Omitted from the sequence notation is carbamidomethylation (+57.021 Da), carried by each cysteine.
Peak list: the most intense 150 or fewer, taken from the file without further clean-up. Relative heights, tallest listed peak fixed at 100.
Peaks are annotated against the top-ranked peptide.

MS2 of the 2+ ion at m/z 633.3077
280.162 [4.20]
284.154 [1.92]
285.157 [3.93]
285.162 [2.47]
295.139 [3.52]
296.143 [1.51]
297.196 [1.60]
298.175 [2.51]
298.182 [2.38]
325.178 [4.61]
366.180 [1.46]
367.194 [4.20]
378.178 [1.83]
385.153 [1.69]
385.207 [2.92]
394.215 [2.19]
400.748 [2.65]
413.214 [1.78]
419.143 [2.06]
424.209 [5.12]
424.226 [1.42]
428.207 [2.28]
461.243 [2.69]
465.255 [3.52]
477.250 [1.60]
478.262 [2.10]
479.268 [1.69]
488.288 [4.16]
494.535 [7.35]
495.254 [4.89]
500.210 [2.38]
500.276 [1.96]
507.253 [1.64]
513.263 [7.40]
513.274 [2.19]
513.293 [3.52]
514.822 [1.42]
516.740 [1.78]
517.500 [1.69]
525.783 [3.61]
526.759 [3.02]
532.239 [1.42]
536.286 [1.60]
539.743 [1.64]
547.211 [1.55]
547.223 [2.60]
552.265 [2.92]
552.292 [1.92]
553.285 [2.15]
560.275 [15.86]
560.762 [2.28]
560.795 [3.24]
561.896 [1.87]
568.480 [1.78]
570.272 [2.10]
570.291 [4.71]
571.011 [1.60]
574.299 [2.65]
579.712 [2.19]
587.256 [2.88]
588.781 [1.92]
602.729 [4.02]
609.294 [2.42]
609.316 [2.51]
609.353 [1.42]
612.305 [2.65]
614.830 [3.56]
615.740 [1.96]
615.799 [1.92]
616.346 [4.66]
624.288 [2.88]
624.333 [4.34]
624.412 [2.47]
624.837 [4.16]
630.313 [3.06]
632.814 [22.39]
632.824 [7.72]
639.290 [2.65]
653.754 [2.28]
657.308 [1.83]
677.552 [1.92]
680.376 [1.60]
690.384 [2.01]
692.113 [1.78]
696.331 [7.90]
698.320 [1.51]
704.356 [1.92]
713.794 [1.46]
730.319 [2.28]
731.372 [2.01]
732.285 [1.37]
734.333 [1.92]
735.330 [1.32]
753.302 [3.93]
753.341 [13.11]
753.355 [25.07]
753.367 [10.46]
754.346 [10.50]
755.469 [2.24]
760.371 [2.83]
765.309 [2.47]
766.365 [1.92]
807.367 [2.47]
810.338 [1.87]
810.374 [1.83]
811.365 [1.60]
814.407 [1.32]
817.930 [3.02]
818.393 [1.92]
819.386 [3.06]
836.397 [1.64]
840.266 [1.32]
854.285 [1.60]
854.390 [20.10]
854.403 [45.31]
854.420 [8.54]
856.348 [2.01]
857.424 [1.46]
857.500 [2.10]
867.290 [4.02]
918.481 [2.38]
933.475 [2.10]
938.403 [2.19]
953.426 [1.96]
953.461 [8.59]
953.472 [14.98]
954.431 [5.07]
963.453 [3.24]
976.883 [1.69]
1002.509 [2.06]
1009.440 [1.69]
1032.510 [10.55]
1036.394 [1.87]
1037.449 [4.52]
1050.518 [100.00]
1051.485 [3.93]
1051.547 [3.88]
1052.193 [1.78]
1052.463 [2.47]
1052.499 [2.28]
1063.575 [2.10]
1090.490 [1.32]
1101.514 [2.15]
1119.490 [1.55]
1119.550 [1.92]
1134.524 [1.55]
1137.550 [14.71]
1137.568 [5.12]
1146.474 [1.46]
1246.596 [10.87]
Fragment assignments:
  478.262 y4
  609.294 y5
  696.331 y6
  753.355 y7
  854.403 y8
  953.472 y9
  1050.518 y10
  1137.550 y11
  513.263 b6
  570.291 b7
  657.308 b8
  461.243 y4-NH3
  836.397 y8-H2O
  1032.510 y10-H2O
  1119.550 y11-H2O
  560.275 y11-H2O++
  560.762 y11-NH3++
  295.139 b4-H2O
  394.215 b5-H2O
  495.254 b6-H2O
  298.175 int. PVT
  385.207 int. SPVT
  296.143 b4-H2O isotope
Ranking:
  GASPVTGSMTTTR (almost certain, 99%)
Backbone bonds with an ion: 8 of 12
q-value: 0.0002
Protein match: Flagellar hook protein FlgE (flgE, P35806)
Protein positions: 265-277
Residues whose order the peaks leave open: G1-A2, T10-R13

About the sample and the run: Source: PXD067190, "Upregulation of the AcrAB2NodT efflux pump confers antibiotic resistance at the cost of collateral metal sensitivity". The origin of the sample is Caulobacter vibrioides. Sample details: material: whole cells (total protein fraction). Protease used: trypsin. Mass spectrometer: timsTOF Pro.